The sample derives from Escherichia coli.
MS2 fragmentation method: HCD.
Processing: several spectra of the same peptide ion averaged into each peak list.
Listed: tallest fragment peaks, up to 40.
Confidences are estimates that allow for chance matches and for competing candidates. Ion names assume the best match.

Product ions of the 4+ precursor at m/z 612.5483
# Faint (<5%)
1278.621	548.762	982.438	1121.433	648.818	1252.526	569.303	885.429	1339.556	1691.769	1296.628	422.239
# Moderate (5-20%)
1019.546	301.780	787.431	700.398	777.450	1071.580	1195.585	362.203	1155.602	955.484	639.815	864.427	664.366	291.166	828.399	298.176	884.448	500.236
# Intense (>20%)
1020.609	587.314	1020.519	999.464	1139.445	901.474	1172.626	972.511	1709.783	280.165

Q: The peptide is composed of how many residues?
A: It has 23 residues.

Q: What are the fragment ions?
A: 291.166 (y3) | 362.203 (y4) | 587.314 (y6) | 700.398 (y7) | 787.431 (y8) | 901.474 (y9) | 972.511 (y10) | 1071.580 (y11) | 828.399 (b7) | 885.429 (b8) | 999.464 (b9) | 500.236 (b9 2+) | 548.762 (b10 2+) | 1195.585 (b11) | 569.303 (y6-H2O) | 884.448 (y9-NH3) | 955.484 (y10-NH3) | 982.438 (b9-NH3) | 1278.621 (b12-H3PO4) | 639.815 (b12-H3PO4 2+) | 280.165 (internal SIP-H2O) | 298.176 (internal SIP)

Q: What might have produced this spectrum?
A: SQTVHFQGNPVT[Phospho]VANSIPQAGSK, near certain, 99%

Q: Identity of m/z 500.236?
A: For m/z 500.236, the assignment is b9 2+: the first 9 residues (SQTVHFQGN), charge 2+.